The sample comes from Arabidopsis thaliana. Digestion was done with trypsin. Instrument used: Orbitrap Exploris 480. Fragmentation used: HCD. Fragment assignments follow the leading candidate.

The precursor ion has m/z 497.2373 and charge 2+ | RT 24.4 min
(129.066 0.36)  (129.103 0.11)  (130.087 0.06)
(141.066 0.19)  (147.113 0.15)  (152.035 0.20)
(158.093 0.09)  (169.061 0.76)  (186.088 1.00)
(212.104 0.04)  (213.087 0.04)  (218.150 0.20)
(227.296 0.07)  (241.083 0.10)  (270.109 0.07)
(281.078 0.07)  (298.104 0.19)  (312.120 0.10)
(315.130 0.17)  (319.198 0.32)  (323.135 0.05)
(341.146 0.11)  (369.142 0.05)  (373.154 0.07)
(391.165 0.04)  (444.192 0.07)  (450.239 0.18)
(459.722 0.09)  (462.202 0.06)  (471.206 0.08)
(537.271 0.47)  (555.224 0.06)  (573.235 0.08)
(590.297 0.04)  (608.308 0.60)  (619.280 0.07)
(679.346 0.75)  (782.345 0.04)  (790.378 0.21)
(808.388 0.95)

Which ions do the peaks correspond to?
147.11,y1
218.15,y2
319.20,y3
450.24,y4
537.27,y5
608.31,y6
679.35,y7
808.39,y8
186.09,b2
315.13,b3
129.10,y1-H2O
130.09,y1-NH3
590.30,y6-H2O
790.38,y8-H2O
459.72,y9-H2O 2+
169.06,b2-NH3
298.10,b3-NH3
369.14,b4-NH3
158.09,a2
391.17,ASMT internal

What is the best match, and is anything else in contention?
GQEAASMTAK [very strong, 99%]

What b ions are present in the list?
b2 and b3.